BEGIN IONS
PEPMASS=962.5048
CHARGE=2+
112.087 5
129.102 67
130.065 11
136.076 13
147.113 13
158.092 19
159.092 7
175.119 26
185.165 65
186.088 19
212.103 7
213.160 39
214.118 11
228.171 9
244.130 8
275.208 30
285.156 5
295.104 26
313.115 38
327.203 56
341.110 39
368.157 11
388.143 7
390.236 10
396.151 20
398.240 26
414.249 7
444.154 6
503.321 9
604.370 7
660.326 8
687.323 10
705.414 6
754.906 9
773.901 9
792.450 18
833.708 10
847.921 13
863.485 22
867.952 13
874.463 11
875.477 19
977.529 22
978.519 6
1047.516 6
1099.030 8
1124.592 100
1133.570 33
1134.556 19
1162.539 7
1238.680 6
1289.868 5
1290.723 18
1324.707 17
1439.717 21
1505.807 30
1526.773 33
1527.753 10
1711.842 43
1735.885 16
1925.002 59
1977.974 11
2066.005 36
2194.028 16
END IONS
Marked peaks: 129.102 y1-H2O | 147.113 y1 | 158.092 int(NA-CO) | 185.165 a2 | 186.088 int(NA) | 213.160 b2 | 214.118 int(VN) | 244.130 int(DK) | 275.208 y2 | 285.156 int(VNA) | 327.203 b3 | 390.236 y3 | 398.240 b4 | 503.321 y4 | 604.370 y5 | 705.414 y6 | 792.450 y7 | 847.921 y16-NH3++ | 863.485 y8 | 977.529 y9 | 1124.592 y10 | 1324.707 y12 | 1526.773 y14 | 1711.842 y16
Candidates:
  LVNASDSIFNASTTLDKK (0.99)
Mods: none
Formula: C83H138N22O30
Theoretical neutral mass: 1922.9949 Da
Precursor mass error: +0.1 ppm
Cleavages seen: 14 of 17
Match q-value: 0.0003
Species: Trypanosoma brucei
Residues whose order the peaks leave open: L1-V2, S5-D6, S7-I8

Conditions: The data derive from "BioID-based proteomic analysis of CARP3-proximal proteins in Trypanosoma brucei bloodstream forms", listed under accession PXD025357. Sampled organism(s): Trypanosoma brucei. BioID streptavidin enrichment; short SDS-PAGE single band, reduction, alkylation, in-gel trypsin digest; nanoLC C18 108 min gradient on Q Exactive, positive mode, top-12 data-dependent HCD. The peptides result from digestion with trypsin. Data acquired on Q Exactive. Fragments with a clear isotope pattern were recalculated as singly charged ions.